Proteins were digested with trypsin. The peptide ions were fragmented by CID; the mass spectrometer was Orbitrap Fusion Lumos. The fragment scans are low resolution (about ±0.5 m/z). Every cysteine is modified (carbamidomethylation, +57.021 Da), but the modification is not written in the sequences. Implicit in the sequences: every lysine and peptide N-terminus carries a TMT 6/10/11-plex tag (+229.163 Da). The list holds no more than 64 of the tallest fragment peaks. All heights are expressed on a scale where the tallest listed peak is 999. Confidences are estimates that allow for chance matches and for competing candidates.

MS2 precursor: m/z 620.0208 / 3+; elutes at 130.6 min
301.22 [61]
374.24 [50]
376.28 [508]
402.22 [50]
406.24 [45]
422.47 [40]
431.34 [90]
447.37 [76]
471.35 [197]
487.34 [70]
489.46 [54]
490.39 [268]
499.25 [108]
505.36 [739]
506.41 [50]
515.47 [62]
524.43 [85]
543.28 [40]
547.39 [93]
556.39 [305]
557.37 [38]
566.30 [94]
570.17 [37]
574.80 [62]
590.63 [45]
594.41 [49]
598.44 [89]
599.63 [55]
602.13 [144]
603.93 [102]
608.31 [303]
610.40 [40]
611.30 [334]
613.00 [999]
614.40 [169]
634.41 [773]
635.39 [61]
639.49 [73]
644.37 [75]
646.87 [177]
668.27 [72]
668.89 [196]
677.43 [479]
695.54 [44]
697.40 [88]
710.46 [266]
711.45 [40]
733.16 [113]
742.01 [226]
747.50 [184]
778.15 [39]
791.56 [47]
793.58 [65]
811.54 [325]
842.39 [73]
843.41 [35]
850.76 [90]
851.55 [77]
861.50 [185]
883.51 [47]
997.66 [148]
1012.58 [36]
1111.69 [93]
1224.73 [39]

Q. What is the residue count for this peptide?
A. Residue count: 12.

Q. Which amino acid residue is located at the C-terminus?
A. Lysine, written K.

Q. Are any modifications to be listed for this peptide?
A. No.

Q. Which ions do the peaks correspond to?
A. b9++ at 613.00, y3 at 634.41, y2 at 505.36, y1 at 376.28, b10++ at 677.43, b6 at 811.54, b8++ at 556.39, b7-H2O++ at 490.39, b5 at 710.46, b11++ at 742.01, b2 at 471.35, y5 at 861.50, y4 at 747.50, prec-H2O+++ at 614.40, b7 at 997.66, b11-H2O++ at 733.16, b7++ at 499.25, b9-H2O++ at 603.93, y7-NH3++ or y7-H2O++ at 566.30, b8-H2O++ at 547.39, b8 at 1111.69, y5++ at 431.34, y6++ at 524.43, b4 at 639.49, y2-H2O at 487.34, b6-H2O at 793.58, y7++ at 574.80, y3 iso1 at 635.39, y4++ at 374.24, y2 iso1 at 506.41, b6++ at 406.24, y8++ at 610.40, b5 iso1 at 711.45, b9 at 1224.73

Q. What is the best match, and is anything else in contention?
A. LQPAATWNLEEK (high)

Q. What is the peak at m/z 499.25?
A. The m/z 499.25 peak is b7++, meaning the first 7 residues (LQPAATW), charge 2+.